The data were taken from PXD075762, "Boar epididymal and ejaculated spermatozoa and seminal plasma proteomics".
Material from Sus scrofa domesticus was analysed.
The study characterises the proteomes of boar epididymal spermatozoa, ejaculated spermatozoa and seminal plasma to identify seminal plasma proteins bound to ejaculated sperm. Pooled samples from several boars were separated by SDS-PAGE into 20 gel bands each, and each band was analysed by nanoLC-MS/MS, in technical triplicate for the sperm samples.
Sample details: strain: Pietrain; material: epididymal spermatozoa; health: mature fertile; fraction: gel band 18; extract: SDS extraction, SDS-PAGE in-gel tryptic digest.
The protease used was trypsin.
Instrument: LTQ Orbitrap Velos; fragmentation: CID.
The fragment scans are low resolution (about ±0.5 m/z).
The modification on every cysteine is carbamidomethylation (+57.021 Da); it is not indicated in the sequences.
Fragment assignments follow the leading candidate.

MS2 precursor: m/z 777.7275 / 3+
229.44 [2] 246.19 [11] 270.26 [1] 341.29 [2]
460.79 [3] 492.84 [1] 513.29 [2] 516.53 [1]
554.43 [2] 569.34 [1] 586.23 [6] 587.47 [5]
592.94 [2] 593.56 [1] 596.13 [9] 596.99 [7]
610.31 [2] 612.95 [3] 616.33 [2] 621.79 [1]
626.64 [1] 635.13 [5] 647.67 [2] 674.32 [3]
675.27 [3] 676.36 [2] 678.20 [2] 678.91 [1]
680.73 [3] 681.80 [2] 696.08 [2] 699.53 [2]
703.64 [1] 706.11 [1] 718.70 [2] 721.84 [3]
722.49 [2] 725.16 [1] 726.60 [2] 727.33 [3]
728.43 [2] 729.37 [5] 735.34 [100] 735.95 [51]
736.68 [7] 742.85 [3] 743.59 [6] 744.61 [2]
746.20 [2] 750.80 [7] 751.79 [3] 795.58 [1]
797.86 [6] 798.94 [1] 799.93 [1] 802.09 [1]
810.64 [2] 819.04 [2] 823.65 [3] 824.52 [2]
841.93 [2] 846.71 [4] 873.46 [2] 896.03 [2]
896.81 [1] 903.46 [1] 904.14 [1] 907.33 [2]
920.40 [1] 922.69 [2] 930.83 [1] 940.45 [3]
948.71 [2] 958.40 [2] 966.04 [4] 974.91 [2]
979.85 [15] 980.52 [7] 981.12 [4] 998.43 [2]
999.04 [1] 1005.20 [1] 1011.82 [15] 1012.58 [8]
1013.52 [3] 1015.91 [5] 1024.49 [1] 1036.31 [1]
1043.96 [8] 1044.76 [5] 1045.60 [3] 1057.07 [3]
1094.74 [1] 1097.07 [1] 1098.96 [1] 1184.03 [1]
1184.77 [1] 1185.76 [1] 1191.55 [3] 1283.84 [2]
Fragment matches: 246.19 y2, 586.23 y5, 592.94 y10^2, 699.53 y6, 735.34 b13-NH3^2, 743.59 b13^2, 1043.96 b18^2, 1283.84 y11
Peptide call: [Acetyl]-TM[Oxidation]M[Oxidation]SGRPGRVPLQFLPNEAR [0.95]
Modifications: acetylation on the N-terminus, oxidation on M2 and oxidation on M3 | Formula: C99H163N31O30S2 | Calculated mass: 2330.1624 Da | Bonds covered: 6 of 19 | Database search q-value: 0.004 | Source protein: NADH dehydrogenase [ubiquinone] 1 subunit C2 (NDUFC2, A0A4X1UCN9) | Residues: 2-21 | Neutral mass: 2330.161 Da